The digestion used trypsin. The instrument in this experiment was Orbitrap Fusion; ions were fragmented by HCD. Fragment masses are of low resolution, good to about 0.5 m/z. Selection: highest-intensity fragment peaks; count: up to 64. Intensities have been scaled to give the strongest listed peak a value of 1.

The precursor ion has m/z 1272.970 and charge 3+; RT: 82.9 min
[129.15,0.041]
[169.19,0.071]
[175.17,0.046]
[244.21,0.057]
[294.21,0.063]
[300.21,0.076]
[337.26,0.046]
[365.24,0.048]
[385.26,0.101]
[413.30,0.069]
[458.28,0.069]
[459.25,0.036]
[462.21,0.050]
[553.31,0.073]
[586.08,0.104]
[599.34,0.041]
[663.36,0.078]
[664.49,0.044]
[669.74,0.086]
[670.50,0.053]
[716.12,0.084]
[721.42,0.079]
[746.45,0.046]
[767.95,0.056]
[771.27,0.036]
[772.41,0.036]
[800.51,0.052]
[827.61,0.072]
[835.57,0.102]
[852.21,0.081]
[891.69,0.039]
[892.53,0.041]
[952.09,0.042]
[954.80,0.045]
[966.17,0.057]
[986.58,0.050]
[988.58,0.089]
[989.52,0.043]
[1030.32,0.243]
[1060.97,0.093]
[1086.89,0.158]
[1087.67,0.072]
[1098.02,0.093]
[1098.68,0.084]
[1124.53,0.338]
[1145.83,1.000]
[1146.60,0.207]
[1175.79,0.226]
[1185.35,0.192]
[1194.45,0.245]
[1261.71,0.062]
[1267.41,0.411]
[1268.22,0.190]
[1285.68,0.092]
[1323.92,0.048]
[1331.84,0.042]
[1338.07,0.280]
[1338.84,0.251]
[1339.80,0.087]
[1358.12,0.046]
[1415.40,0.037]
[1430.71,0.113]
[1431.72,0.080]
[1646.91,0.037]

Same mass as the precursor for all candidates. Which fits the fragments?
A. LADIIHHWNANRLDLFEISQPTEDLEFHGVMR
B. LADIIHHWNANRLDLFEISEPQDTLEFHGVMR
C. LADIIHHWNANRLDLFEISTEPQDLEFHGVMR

A: LADIIHHWNANRLDLFEISQPTEDLEFHGVMR. Matched ions (b and y): 23 for A, 20 for B and 21 for C.

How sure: almost certain
Peak annotations: 1194.45 b20(2+); 1030.32 b17(2+); 1185.35 b20-H2O(2+); 1086.89 b18(2+); 1430.71 y12; 835.57 b14(2+); 385.26 a4; 1098.02 y27(3+); 1285.68 b11; 988.58 y8; 716.12 y12(2+); 1431.72 y12 isotope; 721.42 b12(2+); 663.36 b6; 300.21 b3; 413.30 b4; 800.51 b7; 462.21 y4; 986.58 b8; 1323.92 y22(2+); 175.17 y1; 746.45 y6; 664.49 b6 isotope; 989.52 y8 isotope; 599.34 y5; 1415.40 b24(2+)